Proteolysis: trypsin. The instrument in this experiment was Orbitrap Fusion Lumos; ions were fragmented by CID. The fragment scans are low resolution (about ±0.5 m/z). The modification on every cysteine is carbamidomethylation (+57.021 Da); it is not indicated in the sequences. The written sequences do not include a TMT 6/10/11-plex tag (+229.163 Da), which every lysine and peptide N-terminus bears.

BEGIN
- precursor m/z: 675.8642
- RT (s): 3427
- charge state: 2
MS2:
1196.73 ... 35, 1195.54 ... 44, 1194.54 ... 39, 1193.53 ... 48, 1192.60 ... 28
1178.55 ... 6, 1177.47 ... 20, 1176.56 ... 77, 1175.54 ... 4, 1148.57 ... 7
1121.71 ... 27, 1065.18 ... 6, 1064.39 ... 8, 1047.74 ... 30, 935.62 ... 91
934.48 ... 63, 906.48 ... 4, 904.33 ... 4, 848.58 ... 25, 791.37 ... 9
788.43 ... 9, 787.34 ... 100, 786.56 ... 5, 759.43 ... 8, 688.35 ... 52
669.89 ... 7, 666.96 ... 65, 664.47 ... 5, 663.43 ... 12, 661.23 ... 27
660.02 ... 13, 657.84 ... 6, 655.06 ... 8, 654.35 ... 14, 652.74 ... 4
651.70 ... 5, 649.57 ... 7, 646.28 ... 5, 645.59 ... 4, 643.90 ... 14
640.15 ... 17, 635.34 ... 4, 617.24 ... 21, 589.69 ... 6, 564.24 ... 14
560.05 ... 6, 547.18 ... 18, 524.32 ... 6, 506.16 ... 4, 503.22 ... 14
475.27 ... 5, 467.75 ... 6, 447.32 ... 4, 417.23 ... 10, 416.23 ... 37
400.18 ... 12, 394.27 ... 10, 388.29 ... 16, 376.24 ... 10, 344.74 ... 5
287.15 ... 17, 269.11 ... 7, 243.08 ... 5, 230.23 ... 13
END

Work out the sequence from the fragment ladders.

With m/z 675.8642 and charge 2+, the precursor has a neutral mass of 1349.714 Da.

y ladder (C-terminus first), start = water + proton (19.018):
y ion 564.24: +545.22 = unidentified residues
y ion 663.43: +99.19 = V
y ion 791.37: +127.94 = a gap, perhaps Q, or A + G
y ion 848.58: +57.21 = G
y ion 935.62: +87.04 = S
y ion 1064.39: +128.77 = E
From the final y ion to the whole peptide (MH+): 286.33 = G with the terminal +229.16

Here is the b series, read from the N-terminus and starting from a proton (1.007):
b1 287.15: +286.14 = G with the terminal +229.16
b2 416.23: +129.08 = E
b3 503.22: +86.99 = S
b ion 617.24: +114.02 = possibly N, or G + G
b ion 688.35: +71.11 = A
b ion 787.34: +98.99 = V
b ion 934.48: +147.14 = F
b ion 1047.74: +113.26 = L/I
b ion 1176.56: +128.82 = E
Spacing between the final b ion and MH+ minus water: 156.15 = R

Across the two ladders, b 617.24 to the complement of y 791.37: 56.88 = G

Result: GESGGAVFLER, 1349.714 Da (calculated). The masses do not tell L from I, so that choice is not read from the ladders.

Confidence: 99%
Fragment ions:
287.15: b1
388.29: a2
400.18: y3-NH3
416.23: b2
475.27: a3
503.22: b3
547.18: y4-NH3
564.24: y4
617.24: b5
646.28: y5-NH3
663.43: y5
664.47: y5 M+1
666.96: precursor-H2O^2
688.35: b6
759.43: a7
787.34: b7
788.43: b7 M+1
791.37: y7
848.58: y8
906.48: a8
934.48: b8
935.62: y9
1047.74: b9
1064.39: y10
1148.57: a10
1176.56: b10
1177.47: b10 M+1